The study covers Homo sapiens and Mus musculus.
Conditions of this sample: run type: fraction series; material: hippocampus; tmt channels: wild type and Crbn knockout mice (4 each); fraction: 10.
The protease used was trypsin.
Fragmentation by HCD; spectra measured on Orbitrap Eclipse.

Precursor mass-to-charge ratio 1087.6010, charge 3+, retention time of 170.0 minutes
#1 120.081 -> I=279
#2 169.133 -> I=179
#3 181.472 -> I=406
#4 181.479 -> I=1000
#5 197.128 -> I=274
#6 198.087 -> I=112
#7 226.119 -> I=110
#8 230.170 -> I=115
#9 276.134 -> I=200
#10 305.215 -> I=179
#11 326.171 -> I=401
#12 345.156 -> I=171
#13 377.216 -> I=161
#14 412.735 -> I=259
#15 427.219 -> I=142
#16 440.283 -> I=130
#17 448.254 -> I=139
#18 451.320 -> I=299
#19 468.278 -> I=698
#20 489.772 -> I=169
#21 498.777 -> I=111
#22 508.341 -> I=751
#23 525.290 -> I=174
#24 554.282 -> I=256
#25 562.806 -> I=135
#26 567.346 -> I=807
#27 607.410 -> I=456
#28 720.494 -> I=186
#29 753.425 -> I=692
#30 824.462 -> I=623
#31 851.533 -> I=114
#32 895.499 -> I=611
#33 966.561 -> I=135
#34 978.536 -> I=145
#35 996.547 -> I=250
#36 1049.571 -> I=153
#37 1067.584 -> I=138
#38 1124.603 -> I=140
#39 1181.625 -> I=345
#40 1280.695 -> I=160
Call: [TMTpro]-YVWAATAGGVFQSITPVEIDMIVGK[TMTpro] (0.99)
Modifications: a TMTpro tag on the N-terminus and a TMTpro tag on K25; Elemental formula: C139[13C]14H240N30[15N]4O41S; Calculated mass: 3259.7812 Da; Error: -0.0 ppm; Share of listed intensity explained: 74%; Taxon: Mus musculus; Measured neutral mass: 3259.781 Da; Residues the ladder does not order: F11-I19
Fragment assignments: 451.320 [y1], 508.341 [y2], 607.410 [y3], 720.494 [y4], 851.533 [y5], 966.561 [y6], 468.278 [b1], 567.346 [b2], 753.425 [b3], 824.462 [b4], 895.499 [b5], 996.547 [b6], 1067.584 [b7], 1124.603 [b8], 1181.625 [b9], 1280.695 [b10], 978.536 [b6-18], 1049.571 [b7-18], 440.283 [a1], 169.133 [int PV-28], 197.128 [int PV], 276.134 [int FQ], 326.171 [int PVE], 427.219 [int TPVE], 554.282 [int PVEID], 120.081 [imm F], 305.215 [whole tag]